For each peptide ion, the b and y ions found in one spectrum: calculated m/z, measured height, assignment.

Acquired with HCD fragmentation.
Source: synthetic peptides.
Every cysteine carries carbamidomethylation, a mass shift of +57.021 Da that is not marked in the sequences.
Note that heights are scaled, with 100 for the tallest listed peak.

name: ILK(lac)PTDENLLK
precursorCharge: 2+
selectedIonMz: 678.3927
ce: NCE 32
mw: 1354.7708
msms:
  147.1128: 8  # y1
  227.1754: 17  # b2
  260.1969: 5  # y2
  373.2809: 2  # y3
  427.2915: 35  # b3
  435.2344: 2  # b7²⁺
  465.2505: 10  # y8²⁺
  487.3239: 5  # y4
  492.2558: 1  # b8²⁺
  565.3086: 24  # y9²⁺
  605.3399: 1  # b10²⁺
  616.3665: 6  # y5
  621.8506: 1  # y10²⁺
  731.3934: 3  # y6
  740.4189: 1  # b6
  832.4411: 8  # y7
  869.4615: 1  # b7
  929.4938: 100  # y8
  983.5044: 2  # b8
  1096.5885: 1  # b9
  1129.6100: 16  # y9
  1242.6940: 1  # y10

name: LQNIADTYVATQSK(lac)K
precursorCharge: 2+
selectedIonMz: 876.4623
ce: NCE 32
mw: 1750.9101
msms:
  147.1128: 59  # y1
  242.1499: 100  # b2
  347.2289: 11  # y2
  356.1928: 91  # b3
  434.2609: 20  # y3
  469.2769: 7  # b4
  663.3672: 26  # y5
  734.4043: 63  # y6
  833.4727: 48  # y7
  996.5360: 6  # y8
  1097.5837: 10  # y9
  1212.6107: 42  # y10
  1283.6478: 78  # y11
  1405.6958: 2  # b13
  1510.7748: 40  # y13

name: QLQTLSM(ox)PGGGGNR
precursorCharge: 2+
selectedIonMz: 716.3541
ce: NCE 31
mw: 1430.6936
msms:
  175.1190: 44  # y1
  242.1499: 45  # b2
  307.6539: 3  # y7²⁺
  370.2085: 23  # b3
  381.1716: 2  # y8²⁺
  403.2048: 5  # y4
  460.2263: 15  # y5
  481.2296: 7  # y10²⁺
  517.2477: 5  # y6
  595.7828: 1  # y12²⁺
  614.3005: 100  # y7
  652.3248: 3  # y13²⁺
  671.3723: 4  # b6
  761.3359: 10  # y8
  818.4077: 1  # b7
  848.3679: 44  # y9
  961.4520: 23  # y10
  1029.5034: 1  # b10
  1062.4996: 25  # y11
  1143.5463: 3  # b12

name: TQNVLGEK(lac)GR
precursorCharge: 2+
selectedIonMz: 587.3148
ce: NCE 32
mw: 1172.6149
msms:
  175.1190: 26  # y1
  230.1135: 100  # b2
  232.1404: 32  # y2
  344.1565: 48  # b3
  366.2060: 1  # y6²⁺
  432.2565: 9  # y3
  556.3090: 2  # b5
  561.2991: 7  # y4
  613.3304: 1  # b6
  618.3206: 48  # y5
  731.4046: 41  # y6
  742.3730: 1  # b7
  830.4730: 4  # y7
  944.5160: 15  # y8

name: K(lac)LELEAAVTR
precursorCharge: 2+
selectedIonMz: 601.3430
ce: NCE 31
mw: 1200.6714
msms:
  175.1190: 63  # y1
  276.1666: 5  # y2
  314.2074: 43  # b2
  378.7105: 2  # b6²⁺
  414.2291: 1  # b7²⁺
  443.2500: 29  # b3
  446.2722: 10  # y4
  556.3341: 1  # b4
  646.3519: 33  # y6
  685.3767: 1  # b5
  756.4138: 42  # b6
  759.4359: 26  # y7
  827.4509: 4  # b7
  888.4785: 100  # y8
  926.5193: 2  # b8
  1001.5626: 13  # y9
  1027.5670: 1  # b9

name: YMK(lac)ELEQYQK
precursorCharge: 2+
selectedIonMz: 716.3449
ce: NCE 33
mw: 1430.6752
msms:
  147.1128: 79  # y1
  275.1714: 27  # y2
  295.1111: 15  # b2
  438.2347: 25  # y3
  495.2272: 60  # b3
  566.2933: 22  # y4
  569.2930: 36  # y8²⁺
  624.2698: 13  # b4
  808.4199: 60  # y6
  937.4625: 100  # y7
  1137.5786: 76  # y8
  1268.6191: 15  # y9

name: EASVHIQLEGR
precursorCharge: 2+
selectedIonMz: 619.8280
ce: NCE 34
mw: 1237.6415
msms:
  175.1190: 32  # y1
  201.0870: 12  # b2
  232.1404: 35  # y2
  288.1190: 19  # b3
  361.1830: 10  # y3
  426.7379: 69  # y7²⁺
  474.2671: 17  # y4
  476.2722: 11  # y8²⁺
  519.7881: 17  # y9²⁺
  524.2463: 23  # b5
  555.3067: 19  # y10²⁺
  602.3256: 73  # y5
  637.3304: 9  # b6
  715.4097: 100  # y6
  765.3890: 5  # b7
  852.4686: 98  # y7
  878.4730: 3  # b8
  951.5370: 12  # y8
  1007.5156: 3  # b9
  1038.5691: 20  # y9
  1109.6062: 2  # y10

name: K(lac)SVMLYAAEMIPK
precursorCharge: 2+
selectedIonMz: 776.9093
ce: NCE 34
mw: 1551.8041
msms:
  147.1128: 17  # y1
  244.1656: 100  # y2
  288.1554: 43  # b2
  357.2496: 15  # y3
  387.2238: 97  # b3
  488.2901: 9  # y4
  518.2643: 11  # b4
  617.3327: 7  # y5
  688.3698: 9  # y6
  759.4069: 19  # y7
  794.4117: 2  # b6
  922.4703: 30  # y8
  1035.5543: 19  # y9
  1166.5948: 15  # y10
  1265.6632: 11  # y11
  1352.6953: 5  # y12

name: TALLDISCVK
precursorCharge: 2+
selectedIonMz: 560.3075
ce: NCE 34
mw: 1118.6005
msms:
  147.1128: 46  # y1
  173.0921: 92  # b2
  246.1812: 7  # y2
  286.1761: 41  # b3
  361.1811: 19  # y6²⁺
  406.2119: 21  # y3
  493.2439: 41  # y4
  514.2871: 6  # b5
  606.3279: 32  # y5
  721.3549: 100  # y6
  834.4390: 87  # y7
  947.5230: 54  # y8

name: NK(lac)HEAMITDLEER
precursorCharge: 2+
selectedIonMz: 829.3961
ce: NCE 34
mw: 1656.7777
msms:
  175.1190: 45  # y1
  304.1616: 24  # y2
  315.1663: 28  # b2
  433.2041: 5  # y3
  452.2252: 27  # b3
  546.2882: 35  # y4
  581.2678: 19  # b4
  652.3049: 16  # b5
  661.3151: 9  # y5
  672.3167: 39  # y11²⁺
  762.3629: 31  # y6
  772.3747: 8  # y12²⁺
  783.3454: 11  # b6
  875.4469: 28  # y7
  896.4294: 6  # b7
  1006.4874: 40  # y8
  1077.5245: 100  # y9
  1112.5040: 4  # b9
  1206.5671: 94  # y10
  1343.6260: 59  # y11
  1354.6307: 2  # b11

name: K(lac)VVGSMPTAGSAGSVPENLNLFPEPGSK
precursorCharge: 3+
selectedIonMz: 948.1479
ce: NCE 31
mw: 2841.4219
msms:
  147.1128: 61  # y1
  234.1448: 5  # y2
  291.1663: 7  # y3
  386.2071: 20  # b7²⁺
  388.2191: 100  # y4
  436.7310: 5  # b8²⁺
  456.2816: 26  # b4
  472.2495: 17  # b9²⁺
  500.7602: 18  # b10²⁺
  517.2617: 23  # y5
  543.3137: 24  # b5
  544.2762: 15  # b11²⁺
  579.7948: 6  # b12²⁺
  608.3055: 4  # b13²⁺
  614.3144: 72  # y6
  672.8433: 3  # y12²⁺
  674.3542: 13  # b6
  721.3698: 22  # y13²⁺
  761.3828: 47  # y7
  770.9039: 3  # y14²⁺
  874.4669: 10  # y8
  878.4492: 7  # y17²⁺
  927.9669: 16  # b19²⁺
  943.4917: 7  # b9
  988.5098: 30  # y9
  1000.5132: 45  # b10
  1041.5304: 14  # b21²⁺
  1087.5452: 14  # b11
  1101.5939: 19  # y10
  1150.5649: 1  # y23²⁺
  1163.5911: 19  # b23²⁺
  1215.6038: 8  # b13
  1215.6368: 8  # y11
  1401.7042: 10  # b15
  1441.7322: 59  # y13
  1684.8541: 3  # y16